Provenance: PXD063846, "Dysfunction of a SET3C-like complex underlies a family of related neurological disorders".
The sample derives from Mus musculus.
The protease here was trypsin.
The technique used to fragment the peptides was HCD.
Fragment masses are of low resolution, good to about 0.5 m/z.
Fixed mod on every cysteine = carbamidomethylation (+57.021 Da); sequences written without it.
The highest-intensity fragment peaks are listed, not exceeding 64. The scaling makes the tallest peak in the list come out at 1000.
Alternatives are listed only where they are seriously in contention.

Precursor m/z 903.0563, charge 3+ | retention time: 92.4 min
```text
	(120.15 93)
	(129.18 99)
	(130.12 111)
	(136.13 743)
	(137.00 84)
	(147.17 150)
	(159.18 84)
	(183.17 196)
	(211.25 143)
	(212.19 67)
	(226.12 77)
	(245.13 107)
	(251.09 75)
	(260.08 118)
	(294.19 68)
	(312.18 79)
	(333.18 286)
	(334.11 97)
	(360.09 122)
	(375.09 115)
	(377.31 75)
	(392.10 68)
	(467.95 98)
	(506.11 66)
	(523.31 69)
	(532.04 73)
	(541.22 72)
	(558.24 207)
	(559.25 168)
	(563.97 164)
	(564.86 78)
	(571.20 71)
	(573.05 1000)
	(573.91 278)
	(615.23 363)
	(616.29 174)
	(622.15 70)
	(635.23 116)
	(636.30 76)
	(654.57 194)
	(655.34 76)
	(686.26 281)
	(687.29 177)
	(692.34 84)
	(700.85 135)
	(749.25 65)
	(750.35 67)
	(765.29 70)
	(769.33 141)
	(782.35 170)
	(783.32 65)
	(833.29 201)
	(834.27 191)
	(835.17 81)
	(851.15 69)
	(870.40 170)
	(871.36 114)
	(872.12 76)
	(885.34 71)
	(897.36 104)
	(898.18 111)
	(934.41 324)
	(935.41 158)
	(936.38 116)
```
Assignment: KM[Oxidation]TEEFDEDSGDYPLTM[Oxidation]AGPQWK (confidence 0.99)
Elemental formula: C117H171N27O43S2 | Precursor mass error: +0.2 ppm | Explained intensity: 55% | Bond coverage: 13 of 22 | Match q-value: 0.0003 | Source protein: Cohesin subunit SA-2 (Stag2, O35638) | Position in protein: 147-169 | Neutral mass: 2706.147 Da | Residues the ladder does not order: K1-T3, F6-D9, S10-D12, P14-L15, P20-Q21
Matched peaks:
```text
	(120.15 93) immonium F
	(129.18 99) ?
	(130.12 111) ?
	(136.13 743) immonium Y
	(137.00 84) ?
	(147.17 150) y1
	(159.18 84) immonium W
	(183.17 196) ?
	(211.25 143) ?
	(212.19 67) ?
	(226.12 77) ?
	(245.13 107) ?
	(251.09 75) ?
	(260.08 118) ?
	(294.19 68) ?
	(312.18 79) ?
	(333.18 286) y2
	(334.11 97) ?
	(360.09 122) b3-NH3
	(375.09 115) ?
	(377.31 75) b3
	(392.10 68) ?
	(467.95 98) y8^2
	(506.11 66) b4
	(523.31 69) ?
	(532.04 73) ?
	(541.22 72) y4-NH3
	(558.24 207) y4
	(559.25 168) ?
	(563.97 164) ?
	(564.86 78) ?
	(571.20 71) b9^2
	(573.05 1000) y10^2
	(573.91 278) ?
	(615.23 363) y5
	(616.29 174) y5 isotope
	(622.15 70) ?
	(635.23 116) b5
	(636.30 76) ?
	(654.57 194) y11^2
	(655.34 76) ?
	(686.26 281) y6
	(687.29 177) ?
	(692.34 84) ?
	(700.85 135) b12^2
	(749.25 65) ?
	(750.35 67) ?
	(765.29 70) b6-NH3
	(769.33 141) ?
	(782.35 170) b6 or b13^2
	(783.32 65) ?
	(833.29 201) y7
	(834.27 191) ?
	(835.17 81) ?
	(851.15 69) ?
	(870.40 170) ?
	(871.36 114) ?
	(872.12 76) ?
	(885.34 71) ?
	(897.36 104) ?
	(898.18 111) ?
	(934.41 324) y8
	(935.41 158) y8 isotope
	(936.38 116) ?
```